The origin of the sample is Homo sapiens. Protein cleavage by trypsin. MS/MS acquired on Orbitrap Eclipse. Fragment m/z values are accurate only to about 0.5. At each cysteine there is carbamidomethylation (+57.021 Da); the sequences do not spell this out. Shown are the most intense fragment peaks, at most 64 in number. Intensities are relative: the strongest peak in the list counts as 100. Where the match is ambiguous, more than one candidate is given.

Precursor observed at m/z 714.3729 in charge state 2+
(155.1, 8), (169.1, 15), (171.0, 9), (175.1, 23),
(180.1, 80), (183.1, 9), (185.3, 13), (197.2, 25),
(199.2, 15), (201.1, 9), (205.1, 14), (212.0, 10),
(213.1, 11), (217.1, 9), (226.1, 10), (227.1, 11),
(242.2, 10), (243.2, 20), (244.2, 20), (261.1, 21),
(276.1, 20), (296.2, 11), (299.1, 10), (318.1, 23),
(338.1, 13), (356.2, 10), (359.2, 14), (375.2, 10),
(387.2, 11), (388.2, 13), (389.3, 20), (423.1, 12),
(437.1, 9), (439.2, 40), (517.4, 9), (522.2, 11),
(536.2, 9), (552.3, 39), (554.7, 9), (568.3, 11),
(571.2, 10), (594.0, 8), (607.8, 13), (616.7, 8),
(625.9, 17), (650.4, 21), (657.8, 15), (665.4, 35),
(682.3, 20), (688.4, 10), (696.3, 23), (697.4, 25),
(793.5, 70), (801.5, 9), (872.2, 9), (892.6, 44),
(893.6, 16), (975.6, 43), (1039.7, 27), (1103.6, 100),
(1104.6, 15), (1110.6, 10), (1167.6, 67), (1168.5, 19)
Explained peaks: [(175.1, "y_1+"), (338.1, "y_2+"), (439.2, "y_3+"), (552.3, "y_4+"), (665.4, "y_5+"), (793.5, "y_6+"), (892.6, "y_7+"), (1039.7, "y_8+"), (1110.6, "y_9+"), (1167.6, "y_10+"), (657.8, "y_11++"), (261.1, "b_2+"), (318.1, "b_3+"), (389.3, "b_4+"), (536.2, "b_5+"), (243.2, "b_2-H2O+"), (893.6, "y_7+ iso1"), (1168.5, "y_10+ iso1")]
Candidates, best first:
  IM(ox)GAM(ox)VQIITYR [99%]
Modifications: oxidation on M2 and oxidation on M5
Molecular formula: C62H106N16O18S2
Calculated monoisotopic mass: 1426.7312 Da
Intensity explained: 40%
Backbone bonds with an ion: 11 of 11
Species: Homo sapiens